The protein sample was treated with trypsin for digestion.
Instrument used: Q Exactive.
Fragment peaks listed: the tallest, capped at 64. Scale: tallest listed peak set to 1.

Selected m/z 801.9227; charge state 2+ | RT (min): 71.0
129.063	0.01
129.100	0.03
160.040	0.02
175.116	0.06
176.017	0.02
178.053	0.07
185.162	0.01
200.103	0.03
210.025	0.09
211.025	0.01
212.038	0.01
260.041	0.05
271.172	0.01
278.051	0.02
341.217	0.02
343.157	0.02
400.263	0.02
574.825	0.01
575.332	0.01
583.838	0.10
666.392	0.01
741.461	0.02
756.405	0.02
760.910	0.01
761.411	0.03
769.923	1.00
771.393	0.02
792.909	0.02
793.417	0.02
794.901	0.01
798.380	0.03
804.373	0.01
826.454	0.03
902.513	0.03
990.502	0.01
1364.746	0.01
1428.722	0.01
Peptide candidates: {"AQVNNRDM(ox)SIAVLR": "low, 60%", "something unlisted": "low, 40%"}
Observed mass: 1601.831 Da
Fragment annotation:
- y1, 175.116
- b2, 200.103
- b7, 798.380
- b13, 1428.722
- y7-CH4SO, 741.461
- a3, 271.172
- prec-CH4SO++, 769.923
- prec-H2O++, 792.909
- prec-NH3++, 793.417